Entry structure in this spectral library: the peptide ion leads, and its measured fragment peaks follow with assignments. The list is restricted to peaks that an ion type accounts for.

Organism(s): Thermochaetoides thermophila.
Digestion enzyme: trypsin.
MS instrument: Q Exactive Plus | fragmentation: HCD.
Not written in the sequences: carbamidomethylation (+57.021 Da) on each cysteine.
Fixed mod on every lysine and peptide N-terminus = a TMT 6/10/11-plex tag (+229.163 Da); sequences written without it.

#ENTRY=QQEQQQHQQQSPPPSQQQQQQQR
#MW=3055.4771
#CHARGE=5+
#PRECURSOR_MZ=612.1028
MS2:
101.07|51 Imm-Q;
110.07|100 Imm-H;
175.12|49 y1;
230.17|22 cleaved tag;
358.23|30 b1;
431.24|25 y3;
486.29|35 b2;
559.30|44 y4;
615.33|23 b3;
632.81|39 b8++;
668.32|25 y11-NH3++;
676.84|42 y11++;
687.35|40 y5;
696.85|55 b9++;
725.37|20 y12++;
743.39|14 b4;
760.87|16 b10++;
761.38|26 b10++ iso1;
795.38|41 b11-H2O++;
804.39|24 b11++;
815.41|22 y6;
871.45|18 b5;
926.45|12 y7-NH3;
943.47|16 y7;
999.50|24 b6;
1255.62|22 y10
END
Posterior probability: 0.99

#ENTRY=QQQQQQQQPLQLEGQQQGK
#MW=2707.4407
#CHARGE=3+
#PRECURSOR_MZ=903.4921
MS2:
101.07|13 Imm-Q;
183.15|21 internal PL-CO;
211.14|17 internal PL;
226.12|17 internal QP;
230.17|86 cleaved tag;
257.12|45 internal QQ;
339.20|59 internal QPL;
358.23|28 b1;
376.28|58 y1;
385.18|13 internal QQQ;
433.30|80 y2;
486.29|33 b2;
561.36|58 y3;
581.33|16 internal PLQLE;
586.35|14 a3;
614.35|64 b3;
672.39|17 y4-NH3;
689.42|55 y4;
742.40|82 b4;
870.46|84 b5;
874.50|100 y6;
998.52|61 b6;
1003.54|63 y7;
1098.59|20 a7;
1116.62|55 y8;
1126.59|53 b7;
1226.65|15 a8;
1227.65|26 y9-NH3;
1244.68|19 y9;
1254.64|85 b8;
1454.81|35 y11
END
Posterior probability: 0.99

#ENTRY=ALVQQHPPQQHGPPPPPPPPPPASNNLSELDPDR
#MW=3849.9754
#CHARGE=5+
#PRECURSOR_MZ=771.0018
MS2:
110.07|12 Imm-H;
141.10|4 internal PA-CO;
167.12|3 internal PP-CO;
169.10|4 internal PA;
175.12|11 y1;
195.11|4 internal PP;
226.12|4 internal PQ;
230.17|10 cleaved tag;
266.15|3 internal PPA;
363.20|3 internal PPPA;
370.17|4 y3-NH3;
387.20|36 y3;
414.29|4 b2;
453.77|3 b6++;
517.62|42 b12+++;
549.97|100 b13+++;
582.32|20 b14+++;
614.67|9 b15+++;
647.02|5 b16+++;
670.38|4 b10-NH3++;
678.88|4 b10++;
679.38|6 b10++ iso1;
744.36|6 y6;
762.87|4 y14++;
775.92|11 b12++;
824.45|3 b13++;
831.39|20 y7;
906.54|7 b6;
944.47|9 y8;
1058.51|3 y9;
1427.69|4 y13;
1524.73|3 y14
END
Posterior probability: 0.99

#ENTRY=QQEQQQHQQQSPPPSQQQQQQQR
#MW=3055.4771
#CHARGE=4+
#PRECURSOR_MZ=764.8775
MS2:
101.07|12 Imm-Q;
110.07|15 Imm-H;
175.12|14 y1;
257.12|12 internal QQ;
303.18|16 y2;
358.23|7 b1;
410.20|7 internal QSPP;
431.24|15 y3;
486.29|9 b2;
507.26|7 internal PPPSQ;
542.27|7 y4-NH3;
559.30|22 y4;
568.79|13 b7++;
569.28|14 b7++ iso1;
615.33|11 b3;
632.81|31 b8++;
668.33|9 y11-NH3++;
670.33|9 y5-NH3;
676.84|13 y11++;
687.35|32 y5;
696.85|42 b9++;
725.36|9 y12++;
743.39|15 b4;
752.36|11 b10-NH3++;
760.88|36 b10++;
795.39|100 b11-H2O++;
798.39|10 y6-NH3;
804.39|48 b11++;
815.41|38 y6;
843.91|10 b12-H2O++;
852.92|7 b12++;
853.42|10 b12++ iso1;
871.45|12 b5;
926.45|14 y7-NH3;
943.47|40 y7;
999.51|22 b6;
1054.50|8 y8-NH3;
1071.53|10 y8;
1136.57|15 b7;
1141.54|8 y9-NH3;
1158.56|14 y9;
1238.59|13 y10-NH3;
1255.61|32 y10;
1352.66|10 y11
END
Posterior probability: 0.99